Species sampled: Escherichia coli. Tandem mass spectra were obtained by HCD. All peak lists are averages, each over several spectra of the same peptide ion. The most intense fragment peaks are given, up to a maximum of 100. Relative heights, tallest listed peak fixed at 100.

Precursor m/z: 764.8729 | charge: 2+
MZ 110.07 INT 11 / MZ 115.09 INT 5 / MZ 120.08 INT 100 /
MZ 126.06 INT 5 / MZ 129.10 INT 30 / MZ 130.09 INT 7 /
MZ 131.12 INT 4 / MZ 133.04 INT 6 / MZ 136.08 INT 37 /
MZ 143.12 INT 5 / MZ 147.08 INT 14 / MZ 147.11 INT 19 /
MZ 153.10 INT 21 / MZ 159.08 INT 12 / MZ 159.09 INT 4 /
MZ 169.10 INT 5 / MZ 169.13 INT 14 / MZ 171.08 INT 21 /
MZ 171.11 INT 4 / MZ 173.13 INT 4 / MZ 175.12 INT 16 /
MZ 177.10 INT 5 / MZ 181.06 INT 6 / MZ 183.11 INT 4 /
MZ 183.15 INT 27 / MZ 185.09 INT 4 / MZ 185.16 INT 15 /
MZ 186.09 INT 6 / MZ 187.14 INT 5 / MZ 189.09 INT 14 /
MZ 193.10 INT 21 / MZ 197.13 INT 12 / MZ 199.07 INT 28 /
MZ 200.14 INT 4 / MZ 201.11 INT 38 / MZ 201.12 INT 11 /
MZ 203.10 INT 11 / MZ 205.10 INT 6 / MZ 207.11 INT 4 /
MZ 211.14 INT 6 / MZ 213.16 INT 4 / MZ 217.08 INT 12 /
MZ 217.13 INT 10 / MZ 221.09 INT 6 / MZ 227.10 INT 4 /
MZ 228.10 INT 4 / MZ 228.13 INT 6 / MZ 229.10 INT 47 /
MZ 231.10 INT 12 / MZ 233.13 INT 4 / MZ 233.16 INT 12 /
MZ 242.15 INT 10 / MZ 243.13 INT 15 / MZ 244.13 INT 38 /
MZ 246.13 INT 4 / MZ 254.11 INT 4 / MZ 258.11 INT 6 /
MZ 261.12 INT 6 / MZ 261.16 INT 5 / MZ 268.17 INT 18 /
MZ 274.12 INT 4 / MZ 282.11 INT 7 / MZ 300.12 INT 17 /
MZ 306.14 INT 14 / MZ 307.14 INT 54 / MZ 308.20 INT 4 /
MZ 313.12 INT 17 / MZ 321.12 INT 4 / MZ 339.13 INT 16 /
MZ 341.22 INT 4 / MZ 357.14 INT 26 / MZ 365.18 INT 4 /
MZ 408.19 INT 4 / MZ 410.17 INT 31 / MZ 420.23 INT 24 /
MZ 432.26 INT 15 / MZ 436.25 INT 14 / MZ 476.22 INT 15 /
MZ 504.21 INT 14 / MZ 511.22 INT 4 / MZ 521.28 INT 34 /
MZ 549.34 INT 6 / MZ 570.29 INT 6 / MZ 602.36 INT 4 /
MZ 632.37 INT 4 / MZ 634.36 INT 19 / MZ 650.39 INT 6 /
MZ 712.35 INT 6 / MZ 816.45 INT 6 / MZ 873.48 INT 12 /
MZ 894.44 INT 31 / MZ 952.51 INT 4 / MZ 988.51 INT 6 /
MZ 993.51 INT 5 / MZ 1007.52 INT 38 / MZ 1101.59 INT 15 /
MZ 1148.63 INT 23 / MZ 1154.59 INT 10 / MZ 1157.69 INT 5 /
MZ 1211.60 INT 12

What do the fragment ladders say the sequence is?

The precursor sits at m/z 764.8729 with charge 2+, so the neutral mass is 1527.731 Da.

y series | from C-terminus | start H2O + H+ (19.018):
y1 147.11: +128.09 = K
y ion 307.14: +160.03 = a gap consistent with C + G
y ion 420.23: +113.09 = L/I
y ion 521.28: +101.05 = T
y ion 634.36: +113.08 = L/I
y ion 894.44: +260.08 = a gap consistent with E + M
y ion 1007.52: +113.08 = L/I
y ion 1154.59: +147.07 = F
y ion 1211.60: +57.01 = G
Step from the last y ion to MH+: 317.14 = a gap consistent with M + W

The steps fix <gap 317.14>GFL<gap 260.08>LTL<gap 160.03>K, where a mass stands for residues that they leave open. Mass does not tell L from I, so L stands for either.

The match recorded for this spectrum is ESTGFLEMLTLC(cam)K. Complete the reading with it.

- EST: calculated 317.122, observed 317.14
- EM: calculated 260.083, observed 260.08
- C(cam): calculated 160.031, observed 160.03
The peptide's calculated mass is 1527.731 Da.

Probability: 99%
Peaks accounted for: Imm-F 120.08; y2 307.14; y8 1007.52; y4 521.28; y7 894.44; y1-H2O 129.10; b2-H2O 199.07; b4-H2O 357.14; y3 420.23; y5 634.36; y1 147.11; b3-H2O 300.12; a2 189.09; int TGF 306.14; b5-H2O 504.21; y10 1211.60; b2 217.08; y9 1154.59; y1-NH3 130.09; Imm-C(cam) 133.04